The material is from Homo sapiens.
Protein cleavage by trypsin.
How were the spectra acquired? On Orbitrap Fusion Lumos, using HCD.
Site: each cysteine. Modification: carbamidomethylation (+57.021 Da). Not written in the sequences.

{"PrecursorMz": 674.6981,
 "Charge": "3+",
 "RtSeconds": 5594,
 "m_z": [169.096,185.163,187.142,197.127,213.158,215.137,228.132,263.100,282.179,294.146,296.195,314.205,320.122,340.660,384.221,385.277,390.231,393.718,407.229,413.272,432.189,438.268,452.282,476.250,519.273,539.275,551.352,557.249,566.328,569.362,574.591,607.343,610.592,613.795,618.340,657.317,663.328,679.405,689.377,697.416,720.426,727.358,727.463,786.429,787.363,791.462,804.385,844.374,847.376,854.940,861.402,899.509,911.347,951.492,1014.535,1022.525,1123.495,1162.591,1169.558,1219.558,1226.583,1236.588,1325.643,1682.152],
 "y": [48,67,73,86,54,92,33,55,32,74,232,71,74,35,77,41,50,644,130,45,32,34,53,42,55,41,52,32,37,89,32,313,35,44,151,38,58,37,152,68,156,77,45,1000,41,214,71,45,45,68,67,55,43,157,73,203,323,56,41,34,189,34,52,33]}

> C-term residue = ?
K (lysine).

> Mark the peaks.
y2 +M[Oxidation]K at 294.146, y3 +L at 407.229, y5 +SI at 607.343, y6 +I at 720.426, y7 +A at 791.462, y8 +C at 951.492, y8²⁺ at 476.250, y9 +A at 1022.525, y10 +M[Oxidation] at 1169.558, y11 +G at 1226.583, y11²⁺ at 613.795, y12 +V at 1325.643, y12²⁺ at 663.328, y14²⁺ +GA at 727.358, y17²⁺ +VGV at 854.940, b2 +IT at 215.137, b3 +V at 314.205, b4 +V at 413.272, b6 +GV at 569.362, b8 +GA at 697.416, y7-CH4SO at 727.463, y11-CH4SO at 1162.591, b2-H2O at 197.127, b3-H2O at 296.195, b5-H2O at 452.282, b6-H2O at 551.352, b8-H2O at 679.405, a2 at 187.142, a4 at 385.277, internal VGA at 228.132, internal CAIS at 432.189

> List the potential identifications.
- ITVVGVGAVGM[Oxidation]ACAISILM[Oxidation]K | 99%
Further peaks fit a co-eluting peptide: LVSQDNFGFDLPAVEAATK (3+), giving b2 at 213.158, y4 at 390.231, y5 at 519.273, y6 at 618.340, b6 at 657.317, y7 at 689.377, y8 at 786.429, b7 at 804.385, b8 at 861.402, y9 at 899.509, y10 at 1014.535, b10 at 1123.495